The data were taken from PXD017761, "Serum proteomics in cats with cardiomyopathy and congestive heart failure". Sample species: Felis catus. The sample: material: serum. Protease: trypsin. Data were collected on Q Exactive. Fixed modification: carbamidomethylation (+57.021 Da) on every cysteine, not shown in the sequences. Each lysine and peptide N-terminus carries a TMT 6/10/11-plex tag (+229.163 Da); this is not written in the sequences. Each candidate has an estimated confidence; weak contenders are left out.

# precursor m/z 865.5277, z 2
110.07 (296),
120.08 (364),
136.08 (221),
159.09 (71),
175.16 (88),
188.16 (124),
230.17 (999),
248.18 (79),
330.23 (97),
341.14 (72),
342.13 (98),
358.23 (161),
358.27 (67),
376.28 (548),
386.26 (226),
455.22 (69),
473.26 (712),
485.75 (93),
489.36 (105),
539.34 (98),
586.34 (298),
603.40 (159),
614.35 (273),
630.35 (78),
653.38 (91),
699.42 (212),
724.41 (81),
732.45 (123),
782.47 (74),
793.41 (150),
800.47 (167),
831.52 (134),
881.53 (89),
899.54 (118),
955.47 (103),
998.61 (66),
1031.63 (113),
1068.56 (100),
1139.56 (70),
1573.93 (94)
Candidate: QDLLTVVENLK - 99%
Mods: only the fixed ones
Mass error: +1.0 ppm
Explained intensity: 59%
Ion assignments:
mz,ion
376.28,y(1)
489.36,y(2)
603.40,y(3)
732.45,y(4)
831.52,y(5)
1031.63,y(7)
358.23,b(1)
473.26,b(2)
586.34,b(3)
699.42,b(4)
800.47,b(5)
899.54,b(6)
998.61,b(7)
358.27,y(1)-H2O
782.47,b(5)-H2O
881.53,b(6)-H2O
330.23,a(1)
230.17,whole tag